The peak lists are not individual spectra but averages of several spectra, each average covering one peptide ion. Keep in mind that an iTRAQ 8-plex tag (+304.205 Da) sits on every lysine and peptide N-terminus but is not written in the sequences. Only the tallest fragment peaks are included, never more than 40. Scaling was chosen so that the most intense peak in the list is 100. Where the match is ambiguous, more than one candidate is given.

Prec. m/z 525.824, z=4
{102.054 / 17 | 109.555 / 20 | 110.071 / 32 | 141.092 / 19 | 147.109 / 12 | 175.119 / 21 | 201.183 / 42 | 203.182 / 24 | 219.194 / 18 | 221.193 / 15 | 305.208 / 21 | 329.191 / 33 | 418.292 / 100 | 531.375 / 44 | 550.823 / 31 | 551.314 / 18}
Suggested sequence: LIEILNPQNKPGR
Posterior probability: 90%
Mods: only the fixed ones | Elemental formula: C80[13C]14H162N26[15N]2O25 | Monoisotopic mass: 2099.2676 Da | Backbone bonds with an ion: 5 of 12 | Protein match: Phospho-2-dehydro-3-deoxyheptonate aldolase 2, chloroplastic (DHS2, Q00218) | Residues the ladder does not order: E3-N6, P7-K10, P11-G12
Peak annotations:
b1: 418.292
b2: 531.375
y3: 329.191
y7++: 550.823
intact tag: 305.208
y1: 175.119
imm E: 102.054

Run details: Species sampled: Arabidopsis thaliana. The method of fragmentation was HCD.